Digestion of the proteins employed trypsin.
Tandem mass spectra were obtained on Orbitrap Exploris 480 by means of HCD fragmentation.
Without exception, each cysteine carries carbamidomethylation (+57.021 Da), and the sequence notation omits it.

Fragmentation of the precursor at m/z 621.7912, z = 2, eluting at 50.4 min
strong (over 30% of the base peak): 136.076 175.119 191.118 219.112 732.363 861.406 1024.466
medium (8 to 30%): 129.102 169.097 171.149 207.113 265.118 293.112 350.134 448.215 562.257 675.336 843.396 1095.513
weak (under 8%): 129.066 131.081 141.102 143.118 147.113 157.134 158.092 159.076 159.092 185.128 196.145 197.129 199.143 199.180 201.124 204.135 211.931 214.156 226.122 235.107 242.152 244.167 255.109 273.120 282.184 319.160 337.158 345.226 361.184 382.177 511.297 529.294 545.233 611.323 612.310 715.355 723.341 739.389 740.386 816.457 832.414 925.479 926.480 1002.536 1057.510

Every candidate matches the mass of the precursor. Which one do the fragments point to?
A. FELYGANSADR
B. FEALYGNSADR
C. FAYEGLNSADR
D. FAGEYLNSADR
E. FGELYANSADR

C, i.e. FAYEGLNSADR.

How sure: very high
Peaks accounted for: [(175.119, "y1 +R"), (361.184, "y3 +AD"), (448.215, "y4 +S"), (562.257, "y5 +N"), (675.336, "y6 +L"), (732.363, "y7 +G"), (861.406, "y8 +E"), (1024.466, "y9 +Y"), (1095.513, "y10 +A"), (219.112, "b2 +FA"), (382.177, "b3 +Y"), (158.092, "y1-17"), (273.120, "y2-17"), (545.233, "y5-17"), (843.396, "y8-18"), (191.118, "a2"), (131.081, "int(SA-28)"), (159.076, "int(SA)"), (207.113, "int(AY-28)"), (235.107, "int(AY)"), (265.118, "int(YE-28)"), (293.112, "int(YE)"), (350.134, "int(YEG)"), (136.076, "imm. Y")]